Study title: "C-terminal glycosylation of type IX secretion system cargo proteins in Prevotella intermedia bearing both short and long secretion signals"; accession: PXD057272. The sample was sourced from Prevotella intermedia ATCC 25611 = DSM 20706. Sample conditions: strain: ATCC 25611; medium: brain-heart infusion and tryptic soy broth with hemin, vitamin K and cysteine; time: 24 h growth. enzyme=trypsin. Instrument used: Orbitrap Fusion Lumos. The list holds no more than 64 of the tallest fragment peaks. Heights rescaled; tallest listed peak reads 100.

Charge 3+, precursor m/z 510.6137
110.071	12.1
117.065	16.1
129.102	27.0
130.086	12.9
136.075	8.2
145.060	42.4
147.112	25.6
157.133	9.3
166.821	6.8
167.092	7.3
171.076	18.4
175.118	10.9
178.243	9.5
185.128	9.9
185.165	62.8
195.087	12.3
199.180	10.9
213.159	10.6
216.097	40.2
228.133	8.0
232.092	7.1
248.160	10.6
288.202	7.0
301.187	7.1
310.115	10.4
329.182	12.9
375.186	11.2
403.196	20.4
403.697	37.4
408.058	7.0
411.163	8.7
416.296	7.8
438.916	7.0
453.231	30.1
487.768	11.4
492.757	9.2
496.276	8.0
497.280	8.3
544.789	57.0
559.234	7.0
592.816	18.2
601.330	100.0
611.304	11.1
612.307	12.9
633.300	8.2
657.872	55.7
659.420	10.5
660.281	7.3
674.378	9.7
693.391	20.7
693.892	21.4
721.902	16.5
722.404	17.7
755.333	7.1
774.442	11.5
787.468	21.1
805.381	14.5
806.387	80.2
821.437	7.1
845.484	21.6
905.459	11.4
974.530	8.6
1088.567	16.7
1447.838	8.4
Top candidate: SGALLNEADKDKLR
Est. probability: 99%
Formula: C64H112N20O23; Monoisotopic mass: 1528.8209 Da; Precursor mass error: -1.1 ppm; Bond coverage: 12 of 13; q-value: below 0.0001; Order taken from the database: K10-D11
Peaks accounted for:
601.330  y10 2+
544.789  y9 2+
657.872  y11 2+
145.060  b2
216.097  b3
845.484  y7
693.892  y12 2+ M+1
693.391  y12 2+
592.816  y10-NH3 2+
722.404  y13 2+ M+1
1088.567  y9
721.902  y13 2+
117.065  a2
329.182  b4
774.442  y6
487.768  y8 2+
175.118  y1
659.420  y5
185.128  internal AL
157.133  internal AL-CO
974.530  y8
228.133  internal LN
416.296  y3
301.187  a4
438.916  y11 3+
288.202  y2